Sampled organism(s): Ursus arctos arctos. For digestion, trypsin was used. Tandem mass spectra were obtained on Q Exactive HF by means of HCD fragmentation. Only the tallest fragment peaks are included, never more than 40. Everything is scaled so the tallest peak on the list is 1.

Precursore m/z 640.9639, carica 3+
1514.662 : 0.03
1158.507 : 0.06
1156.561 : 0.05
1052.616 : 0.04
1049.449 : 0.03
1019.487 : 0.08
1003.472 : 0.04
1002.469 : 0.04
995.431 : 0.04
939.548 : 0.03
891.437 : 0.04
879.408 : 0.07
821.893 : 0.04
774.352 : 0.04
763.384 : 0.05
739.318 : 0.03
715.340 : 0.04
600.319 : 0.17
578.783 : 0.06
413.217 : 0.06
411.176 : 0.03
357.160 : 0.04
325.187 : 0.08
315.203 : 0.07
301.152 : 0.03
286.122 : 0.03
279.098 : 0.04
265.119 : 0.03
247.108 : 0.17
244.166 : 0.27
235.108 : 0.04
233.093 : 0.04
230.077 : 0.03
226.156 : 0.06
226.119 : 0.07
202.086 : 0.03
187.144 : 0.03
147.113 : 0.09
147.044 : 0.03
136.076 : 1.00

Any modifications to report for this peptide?
The answer is no.

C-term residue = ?
Lysine, K.

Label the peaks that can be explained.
[(147.113, "y1 +K"), (244.166, "y2 +P"), (315.203, "y3 +A"), (600.319, "y6 +PGM"), (763.384, "y7 +Y"), (891.437, "y8 +Q"), (1156.561, "y10 +HQ"), (578.783, "y10^2+"), (715.340, "y12^2+ +SW"), (879.408, "y15^2+ +NDV"), (1158.507, "b9"), (226.156, "y2-H2O"), (1002.469, "y9-NH3"), (230.077, "ND internal"), (286.122, "PGM internal"), (357.160, "PGMA internal"), (411.176, "SWH internal"), (136.076, "imm(Y)"), (1003.472, "y9-NH3 isotope")]

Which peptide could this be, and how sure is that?
* YNDVSWHQQYPGMAPK (0.90)
* YDNVSWHQQYPGMAPK (0.05)
The peaks leave doubt about the order of one residue pair.

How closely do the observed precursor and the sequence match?
Error in ppm: +3.9 (calculated m/z 640.9614).

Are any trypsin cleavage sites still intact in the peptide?
Zero.

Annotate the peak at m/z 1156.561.
Ion: y10. m/z: 1156.561. Corresponds to the last 10 residues (HQQYPGMAPK), charge 1+.